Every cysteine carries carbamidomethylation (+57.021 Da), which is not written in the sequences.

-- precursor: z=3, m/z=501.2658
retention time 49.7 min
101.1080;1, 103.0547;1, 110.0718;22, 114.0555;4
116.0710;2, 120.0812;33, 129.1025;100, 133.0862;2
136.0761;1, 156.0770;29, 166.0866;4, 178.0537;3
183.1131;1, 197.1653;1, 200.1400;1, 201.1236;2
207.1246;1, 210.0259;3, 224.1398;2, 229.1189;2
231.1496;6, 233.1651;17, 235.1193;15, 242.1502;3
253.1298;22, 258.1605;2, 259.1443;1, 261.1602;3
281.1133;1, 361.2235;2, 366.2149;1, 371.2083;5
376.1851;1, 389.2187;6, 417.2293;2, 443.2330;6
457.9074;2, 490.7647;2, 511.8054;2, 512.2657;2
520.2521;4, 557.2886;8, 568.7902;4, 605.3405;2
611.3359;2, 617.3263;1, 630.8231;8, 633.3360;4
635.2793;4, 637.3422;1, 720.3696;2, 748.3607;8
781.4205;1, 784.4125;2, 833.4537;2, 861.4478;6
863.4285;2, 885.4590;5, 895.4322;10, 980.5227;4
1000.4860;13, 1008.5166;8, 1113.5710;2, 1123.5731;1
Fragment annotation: 156.0770 = y1; 253.1298 = y2; 366.2149 = y3; 637.3422 = y5; 784.4125 = y6; 885.4590 = y7; 443.2330 = y7^2; 1000.4860 = y8; 1113.5710 = y9; 557.2886 = y9^2; 630.8231 = y10^2; 114.0555 = b1; 242.1502 = b2; 389.2187 = b3; 617.3263 = b5; 568.7902 = b9^2; 235.1193 = y2-18; 224.1398 = b2-18; 371.2083 = b3-18; 361.2235 = a3; 201.1236 = ID-28 internal; 229.1189 = ID internal; 233.1651 = FI-28 internal; 261.1602 = FI internal; 376.1851 = FID internal; 520.2521 = DTFR internal; 101.1080 = imm K; 110.0718 = imm H; 120.0812 = imm F
Putative peptide: [Acetyl]-AKFIDTFRDLPH
Confidence: secure
Mods: acetylation on the N-terminus
Chemical formula: C70H104N18O19
Monoisotopic mass: 1500.7725 Da
Precursor error: +2.0 ppm

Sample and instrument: The sample was taken from Macrostomum lignano. Recorded for this sample: strain: DV1; material: tail tissue; extract: deglycosylated. Proteolytic enzyme: Lys-N. Run on Q Exactive, fragmented with HCD.